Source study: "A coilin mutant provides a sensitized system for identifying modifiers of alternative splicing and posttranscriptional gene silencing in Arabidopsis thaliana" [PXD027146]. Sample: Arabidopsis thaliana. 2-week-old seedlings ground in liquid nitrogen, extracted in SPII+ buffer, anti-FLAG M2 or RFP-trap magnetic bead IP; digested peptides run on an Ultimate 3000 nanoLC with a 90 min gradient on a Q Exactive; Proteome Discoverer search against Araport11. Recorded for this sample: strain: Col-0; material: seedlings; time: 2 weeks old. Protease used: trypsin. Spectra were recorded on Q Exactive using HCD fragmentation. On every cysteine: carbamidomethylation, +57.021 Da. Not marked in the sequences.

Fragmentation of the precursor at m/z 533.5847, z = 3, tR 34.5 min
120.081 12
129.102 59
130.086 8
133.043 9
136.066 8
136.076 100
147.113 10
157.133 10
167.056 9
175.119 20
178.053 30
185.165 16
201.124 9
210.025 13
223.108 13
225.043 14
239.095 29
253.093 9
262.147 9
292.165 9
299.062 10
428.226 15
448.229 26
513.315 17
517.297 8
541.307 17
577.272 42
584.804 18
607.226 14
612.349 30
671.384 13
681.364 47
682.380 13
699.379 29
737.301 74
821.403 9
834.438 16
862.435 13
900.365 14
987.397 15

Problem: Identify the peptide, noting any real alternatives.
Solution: PRSSIASYCESWR
Assignment confidence: confident, 99%

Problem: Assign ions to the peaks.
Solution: 133.043 imm(C(cam)); 136.076 imm(Y); 175.119 y1; 201.124 internal SI; 428.226 b4; 448.229 y3; 513.315 a5; 541.307 b5; 577.272 y4; 612.349 b6; 671.384 a7; 681.364 b7-H2O; 699.379 b7; 737.301 y5; 862.435 b8; 900.365 y6; 987.397 y7

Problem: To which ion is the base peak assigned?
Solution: The peak at m/z 136.076 is assigned to imm(Y), which represents the immonium ion of tyrosine.

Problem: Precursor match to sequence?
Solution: The calculated m/z equals 533.5842; accordingly, the error equals +1.0 ppm.

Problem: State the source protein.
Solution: (thale cress) hypothetical protein (AT9943_LOCUS17021, A0A7G2F1H0), residues 36 to 48; the same sequence is also encoded elsewhere (other genes: 2).